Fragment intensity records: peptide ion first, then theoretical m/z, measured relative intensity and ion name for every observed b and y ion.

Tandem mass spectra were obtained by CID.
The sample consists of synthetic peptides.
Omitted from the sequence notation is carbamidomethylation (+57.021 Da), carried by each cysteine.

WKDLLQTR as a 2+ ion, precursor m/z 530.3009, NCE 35
175.119 10 y1
259.158 3 y4 2+
272.150 5 b4 2+
276.167 35 y2
315.182 107 b2
373.214 1 y6 2+
404.225 99 y3
430.208 76 b3
437.261 98 y7 2+
443.245 6 b7 2+
517.309 148 y4
543.293 25 b4
630.393 171 y5
656.377 47 b5
745.420 999 y6
784.435 18 b6
873.515 44 y7
885.483 25 b7

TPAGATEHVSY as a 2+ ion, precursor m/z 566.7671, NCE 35
182.081 96 y1
199.108 89 b2
269.113 296 y2
270.145 120 b3
327.166 42 b4
368.169 61 y6 2+
368.182 61 y3
383.180 568 b8 2+
398.203 78 b5
403.688 12 y7 2+
432.714 714 b9 2+
467.717 477 y9 2+
476.230 999 b10 2+
499.251 20 b6
505.241 76 y4
516.243 316 y10 2+
628.294 57 b7
634.283 45 y5
735.331 198 y6
765.353 365 b8
806.368 94 y7
863.389 224 y8
864.421 534 b9
934.427 253 y9
951.453 87 b10
1031.479 14 y10

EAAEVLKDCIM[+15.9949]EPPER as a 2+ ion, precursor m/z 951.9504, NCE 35
272.124 10 b3
304.162 1 y2
401.167 70 b4
401.214 70 y3
498.267 999 y4
500.235 94 b5
524.234 19 y8 2+
565.282 3 b10 2+
613.319 111 b6
627.310 111 y5
645.794 63 y10 2+
702.336 68 y11 2+
741.414 36 b7
751.847 168 b13 2+
751.871 168 y12 2+
774.345 137 y6
800.373 2 b14 2+
816.392 73 y13 2+
851.911 114 y14 2+
856.441 191 b8
864.895 9 b15 2+
887.429 390 y7
1016.472 44 b9
1047.460 358 y8
1129.556 91 b10
1162.487 716 y9
1276.591 60 b11
1290.582 477 y10
1403.666 343 y11
1405.634 565 b12
1502.687 86 b13
1502.734 86 y12
1599.739 1 b14
1702.814 6 y14
1728.782 85 b15
1773.851 1 y15

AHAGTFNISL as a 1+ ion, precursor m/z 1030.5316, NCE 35
332.218 1 y3
337.162 7 b4
438.210 34 b5
446.261 17 y4
585.278 122 b6
593.329 10 y5
694.377 7 y6
699.321 256 b7
751.398 32 y7
812.405 999 b8
822.436 123 y8
899.437 301 b9
959.495 41 y9

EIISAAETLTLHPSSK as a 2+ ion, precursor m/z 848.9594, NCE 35
243.134 24 b2
321.177 79 y3
356.218 53 b3
418.230 954 y4
443.250 55 b4
492.280 45 y9 2+
514.287 88 b5
555.289 812 y5
585.324 148 b6
592.320 95 y11 2+
640.348 42 b12 2+
668.373 361 y6
671.354 392 y13 2+
714.367 155 b7
727.896 718 y14 2+
732.391 114 b14 2+
769.420 833 y7
784.438 495 y15 2+
815.415 226 b8
882.504 433 y8
928.499 55 b9
983.552 575 y9
1029.546 129 b10
1112.595 649 y10
1142.630 206 b11
1183.632 771 y11
1254.669 273 y12
1279.689 999 b12
1341.701 383 y13
1376.742 27 b13
1454.785 117 y14
1463.774 32 b14
1550.806 85 b15
1567.869 11 y15

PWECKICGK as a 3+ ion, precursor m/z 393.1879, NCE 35
147.113 22 y1
182.586 2 y3 2+
204.134 33 y2
239.128 58 y4 2+
284.139 213 b2
303.176 42 y5 2+
351.157 35 b5 2+
364.165 252 y3
383.191 643 y6 2+
407.699 40 b6 2+
413.182 180 b3
447.712 182 y7 2+
477.249 274 y4
487.715 31 b7 2+
516.226 40 b8 2+
540.752 999 y8 2+
573.213 90 b4
605.344 35 y5
701.308 47 b5
765.375 54 y6
814.392 6 b6
894.417 11 y7

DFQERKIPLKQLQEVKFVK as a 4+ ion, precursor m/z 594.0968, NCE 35
174.453 1 y4 3+
197.128 4 y3 2+
207.476 2 y5 3+
246.181 12 y2
250.490 1 y6 3+
261.176 6 y4 2+
263.103 22 b2
293.176 2 y7 3+
306.500 1 b7 3+
310.710 21 y5 2+
375.231 22 y6 2+
376.545 63 b9 3+
391.161 15 b3
393.250 54 y3
402.704 26 b6 2+
416.255 10 y10 3+
439.261 5 y7 2+
459.246 291 b7 2+
495.803 22 y8 2+
507.772 13 b8 2+
520.204 27 b4
521.345 58 y4
523.996 85 y13 3+
542.310 63 b13 3+
559.832 26 y9 2+
564.314 38 b9 2+
585.325 159 b14 3+
618.348 48 b15 3+
618.728 48 y15 3+
620.413 49 y5
623.880 69 y10 2+
628.362 46 b10 2+
661.742 67 y16 3+
676.305 30 b5
680.422 31 y11 2+
692.391 42 b11 2+
710.069 78 b17 3+
728.948 999 y12 2+
743.091 150 b18 3+
749.456 270 y6
753.451 10 y18 3+
785.490 66 y13 2+
804.400 150 b6
849.537 4 y14 2+
877.483 107 b14 2+
877.514 107 y7
917.484 107 b7
927.018 68 b15 2+
927.588 68 y15 2+
990.598 33 y8
991.065 33 b16 2+
1014.537 2 b8
1056.139 5 y17 2+
1064.599 13 b17 2+
1114.134 1 b18 2+
1118.657 16 y9
1127.621 3 b9
1129.673 1 y18 2+
1246.752 4 y10
1255.716 1 b10
1359.836 1 y11

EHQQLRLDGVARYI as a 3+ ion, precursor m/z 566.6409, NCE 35
198.087 2 b3 2+
226.137 9 y3 2+
262.117 2 b4 2+
267.109 96 b2
295.165 24 y2
311.190 9 y5 2+
395.167 44 b3
396.709 26 b6 2+
397.214 13 y7 2+
451.266 45 y3
453.251 52 b7 2+
453.756 52 y8 2+
510.765 103 b8 2+
522.303 321 y4
523.226 155 b4
531.806 778 y9 2+
539.275 59 b9 2+
588.348 407 y10 2+
588.810 358 b10 2+
621.372 56 y5
636.310 24 b5
652.378 881 y11 2+
678.393 495 y6
702.379 15 b12 2+
716.407 999 y12 2+
783.910 23 b13 2+
784.936 12 y13 2+
792.411 10 b6
793.420 159 y7
905.495 8 b7
906.504 93 y8

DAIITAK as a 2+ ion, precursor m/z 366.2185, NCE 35
147.113 8 y1
187.071 424 b2
216.644 2 y4 2+
218.150 16 y2
273.186 68 y5 2+
300.155 339 b3
308.705 13 y6 2+
319.198 143 y3
413.239 61 b4
432.282 851 y4
514.287 14 b5
545.366 999 y5
585.324 6 b6
616.403 5 y6